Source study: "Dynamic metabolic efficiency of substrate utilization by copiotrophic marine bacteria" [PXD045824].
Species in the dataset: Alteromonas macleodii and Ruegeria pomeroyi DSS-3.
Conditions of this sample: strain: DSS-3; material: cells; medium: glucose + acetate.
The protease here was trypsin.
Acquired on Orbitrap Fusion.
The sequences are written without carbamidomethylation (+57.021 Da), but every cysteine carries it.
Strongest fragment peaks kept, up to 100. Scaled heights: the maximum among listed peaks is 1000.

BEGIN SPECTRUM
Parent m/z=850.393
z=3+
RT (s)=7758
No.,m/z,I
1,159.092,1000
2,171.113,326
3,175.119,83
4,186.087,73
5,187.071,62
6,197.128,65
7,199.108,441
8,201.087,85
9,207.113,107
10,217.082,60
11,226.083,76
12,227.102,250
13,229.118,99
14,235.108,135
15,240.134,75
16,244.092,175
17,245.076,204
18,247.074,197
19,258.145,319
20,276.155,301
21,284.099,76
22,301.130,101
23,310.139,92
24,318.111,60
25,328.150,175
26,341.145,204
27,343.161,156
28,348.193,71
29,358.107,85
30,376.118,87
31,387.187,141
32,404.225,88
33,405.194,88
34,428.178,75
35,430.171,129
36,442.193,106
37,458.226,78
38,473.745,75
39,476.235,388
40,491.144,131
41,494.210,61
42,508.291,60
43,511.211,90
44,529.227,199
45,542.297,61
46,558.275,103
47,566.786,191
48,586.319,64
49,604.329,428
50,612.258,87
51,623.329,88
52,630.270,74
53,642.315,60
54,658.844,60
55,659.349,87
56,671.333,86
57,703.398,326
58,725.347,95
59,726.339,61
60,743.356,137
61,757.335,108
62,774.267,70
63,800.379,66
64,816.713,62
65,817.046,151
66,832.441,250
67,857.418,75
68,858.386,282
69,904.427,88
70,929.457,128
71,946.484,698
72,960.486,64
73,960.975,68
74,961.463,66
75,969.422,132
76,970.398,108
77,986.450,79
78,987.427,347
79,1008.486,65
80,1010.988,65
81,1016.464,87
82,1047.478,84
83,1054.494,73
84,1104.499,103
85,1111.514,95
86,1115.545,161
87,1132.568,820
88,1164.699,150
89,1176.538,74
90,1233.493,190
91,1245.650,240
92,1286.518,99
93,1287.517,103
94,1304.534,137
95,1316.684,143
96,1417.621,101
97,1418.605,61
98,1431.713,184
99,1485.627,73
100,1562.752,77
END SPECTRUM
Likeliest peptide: TPENSTLDEMDALWNEVKAEEK
Certainty: high, 85%
Alternative assignments: PTENSTLDEMDALWNEVKAEEK (very low, 10%)
The order of two neighbouring residues is in doubt.
Elemental formula: C108H169N27O42S; Monoisotopic mass: 2548.1639 Da; Matched intensity: 83%; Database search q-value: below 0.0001; Protein: Nucleoside triphosphate pyrophosphohydrolase (SPO2469, Q5LQL9); Species: Ruegeria pomeroyi; Measured neutral mass: 2548.157 Da
Peak annotations, assuming the first: 159.092 = imm. W, 171.113 = a2, 187.071 = internal-DA, 199.108 = b2, 201.087 = internal-AE, 217.082 = internal-DE-28, 226.083 = internal-EN-18, 227.102 = internal-PE, 229.118 = internal-LD, 244.092 = internal-EN, 245.076 = internal-DE, 247.074 = internal-MD, 258.145 = y2-18, 276.155 = y2, 301.130 = internal-WN, 310.139 = b3-18, 318.111 = internal-MDA, 328.150 = b3, 341.145 = internal-PEN, 343.161 = internal-NEV, 358.107 = internal-DEM-18, 376.118 = internal-DEM, 387.187 = y3-18, 405.194 = y3, 428.178 = internal-PENS, 430.171 = internal-WNE, 442.193 = b4, 458.226 = y4-18, 473.745 = y8^2, 476.235 = y4, 491.144 = internal-DEMD, 511.211 = b5-18, 529.227 = b5, 558.275 = y9-17^2, 566.786 = y9^2, 586.319 = y5-18, 604.329 = y5, 612.258 = b6-18, 623.329 = y10^2, 630.270 = b6, 658.844 = y11^2, 659.349 = y11^2 isotope, 703.398 = y6, 725.347 = b7-18, 743.356 = b7, 816.713 = y21^3, 817.046 = y21^3 isotope, 832.441 = y7, 858.386 = b8, 929.457 = y8-17, 946.484 = y8, 969.422 = b9-18, 970.398 = b9-17, 987.427 = b9, 1010.988 = y17^2, 1054.494 = y18^2, 1111.514 = y19^2, 1115.545 = y9-17, 1132.568 = y9, 1233.493 = b11, 1245.650 = y10, 1286.518 = b12-18, 1287.517 = b12-17, 1304.534 = b12, 1316.684 = y11, 1417.621 = b13, 1431.713 = y12, 1562.752 = y13